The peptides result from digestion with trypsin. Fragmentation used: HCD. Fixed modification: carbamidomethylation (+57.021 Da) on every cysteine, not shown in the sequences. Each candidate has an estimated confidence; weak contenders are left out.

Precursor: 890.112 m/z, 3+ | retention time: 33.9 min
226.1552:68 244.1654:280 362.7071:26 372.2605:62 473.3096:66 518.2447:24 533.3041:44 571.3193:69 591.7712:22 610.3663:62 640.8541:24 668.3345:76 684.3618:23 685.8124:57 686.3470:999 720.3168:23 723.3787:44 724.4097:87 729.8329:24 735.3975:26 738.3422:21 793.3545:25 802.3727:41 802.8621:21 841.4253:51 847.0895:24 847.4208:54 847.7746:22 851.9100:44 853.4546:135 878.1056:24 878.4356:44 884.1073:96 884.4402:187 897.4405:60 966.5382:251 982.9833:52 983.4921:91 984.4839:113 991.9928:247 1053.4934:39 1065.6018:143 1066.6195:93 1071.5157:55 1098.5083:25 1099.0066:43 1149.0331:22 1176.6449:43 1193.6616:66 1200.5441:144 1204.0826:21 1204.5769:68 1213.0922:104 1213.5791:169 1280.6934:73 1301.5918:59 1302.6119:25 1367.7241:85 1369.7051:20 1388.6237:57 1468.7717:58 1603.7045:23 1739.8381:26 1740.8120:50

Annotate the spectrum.
y2 244.1654 | y3 372.2605 | y4 473.3096 | y5 610.3663 | y6 724.4097 | y6^2 362.7071 | y7 853.4546 | y8 966.5382 | y9 1065.6018 | y9^2 533.3041 | y10 1193.6616 | y11 1280.6934 | y11^2 640.8541 | y12 1367.7241 | y12^2 684.3618 | y13 1468.7717 | y19^2 991.9928 | y24^3 847.0895 | b5 571.3193 | b6 686.3470 | b9 897.4405 | b10 984.4839 | b11 1071.5157 | b12 1200.5441 | b13 1301.5918 | b14 1388.6237 | b15^2 738.3422 | b16 1603.7045 | b16^2 802.3727 | b17^2 851.9100 | b21^2 1098.5083 | b22^2 1149.0331 | b23^2 1213.0922 | y2-H2O 226.1552 | y10-NH3 1176.6449 | y19-H2O^2 982.9833 | y19-NH3^2 983.4921 | b6-H2O 668.3345 | b11-H2O 1053.4934 | b12-H2O^2 591.7712 | b14-H2O^2 685.8124 | b15-NH3^2 729.8329 | b16-H2O^2 793.3545 | b23-H2O^2 1204.0826 | b23-NH3^2 1204.5769 | parent-H2O^3 884.1073 | parent-NH3^3 884.4402 | y24^3 M+1 847.4208 | b21^2 M+1 1099.0066

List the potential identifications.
{"ERLTADPGGSSETSSQVLENHTKPK": 0.98}